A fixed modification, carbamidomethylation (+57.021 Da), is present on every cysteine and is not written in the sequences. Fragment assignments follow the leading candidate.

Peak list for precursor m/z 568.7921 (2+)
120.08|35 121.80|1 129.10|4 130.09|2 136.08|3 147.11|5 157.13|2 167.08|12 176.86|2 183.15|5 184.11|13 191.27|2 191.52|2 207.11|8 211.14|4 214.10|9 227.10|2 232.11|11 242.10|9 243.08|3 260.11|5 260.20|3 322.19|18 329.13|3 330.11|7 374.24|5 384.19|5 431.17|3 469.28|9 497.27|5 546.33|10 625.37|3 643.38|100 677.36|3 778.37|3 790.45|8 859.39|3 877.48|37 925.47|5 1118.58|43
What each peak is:
y1 +K: 147.11
y2 +L: 260.20
y3 +N: 374.24
y5 +AT: 546.33
y6 +P: 643.38
y6^2: 322.19
y7 +F: 790.45
y8 +S: 877.48
b2 +QM: 260.11
y1-H2O: 129.10
y1-NH3: 130.09
y6-H2O: 625.37
b2-H2O: 242.10
b2-NH3: 243.08
b3-H2O: 329.13
b3-NH3: 330.11
b8-H2O: 859.39
a2: 232.11
PATN internal: 384.19
PATNL internal: 497.27
imm. F: 120.08
Proposed peptide: QMSFPATNLK - firm, 99%
Molecular formula: C50H81N13O15S | Bond coverage: 7 of 9 | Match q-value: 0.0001 | Observed mass: 1135.570 Da

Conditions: The study's record names Spodoptera frugiperda and Trichoplusia ni. Sample details: strain: High Five; material: cells; extract: tryptic peptides, high pH reversed-phase prefractionated; method: MaxQuant Andromeda peak list, HCD FTMS. Proteins were proteolysed with trypsin. Note that fragments of known charge are reported as if singly charged.